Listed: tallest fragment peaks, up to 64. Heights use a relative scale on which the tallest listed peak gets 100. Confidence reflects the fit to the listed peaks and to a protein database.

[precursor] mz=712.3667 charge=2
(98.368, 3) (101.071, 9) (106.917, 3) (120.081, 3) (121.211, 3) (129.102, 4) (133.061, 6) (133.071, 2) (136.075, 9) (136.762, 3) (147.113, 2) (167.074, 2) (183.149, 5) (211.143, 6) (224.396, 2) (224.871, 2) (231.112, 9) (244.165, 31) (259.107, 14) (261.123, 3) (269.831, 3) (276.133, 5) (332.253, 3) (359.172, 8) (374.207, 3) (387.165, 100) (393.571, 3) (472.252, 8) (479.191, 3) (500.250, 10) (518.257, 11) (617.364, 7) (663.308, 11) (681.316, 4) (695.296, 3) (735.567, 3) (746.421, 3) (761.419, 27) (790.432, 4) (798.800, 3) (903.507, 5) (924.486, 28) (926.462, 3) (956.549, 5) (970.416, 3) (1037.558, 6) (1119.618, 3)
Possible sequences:
* [Gln->pyro-Glu]-QFQIYGSPYLPK (0.99)
Mods: cyclisation to pyroglutamate on the N-terminus
Elemental formula: C70H98N14O18
Theoretical neutral mass: 1422.7184 Da
Matched intensity: 78%
Cleavages seen: 7 of 11
Precursor neutral mass: 1422.719 Da
Interpreted peaks:
m/z 147.113: y(1)
m/z 244.165: y(2)
m/z 617.364: y(5)
m/z 761.419: y(7)
m/z 924.486: y(8)
m/z 1037.558: y(9)
m/z 259.107: b(2)
m/z 387.165: b(3)
m/z 500.250: b(4)
m/z 663.308: b(5)
m/z 129.102: y(1)-H2O
m/z 231.112: a(2)
m/z 359.172: a(3)
m/z 472.252: a(4)
m/z 183.149: internal-LP-CO
m/z 211.143: internal-LP
m/z 261.123: internal-PY
m/z 276.133: internal-FQ
m/z 374.207: internal-PYL
m/z 101.071: imm. Q
m/z 120.081: imm. F
m/z 136.075: imm. Y

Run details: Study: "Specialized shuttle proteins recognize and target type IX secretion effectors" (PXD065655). Taxon: Flavobacterium johnsoniae. Experimental condition: strain: CJ1827 (streptomycin-resistant derivative of ATCC 17061); material: cell lysate; medium: Casitone Yeast Extract (CYE); extract: anti-GFP co-immunoprecipitation after DSSO cross-linking. The digestion used trypsin. Mass spectrometer: Q Exactive Plus. Note that fragments of known charge are reported as if singly charged.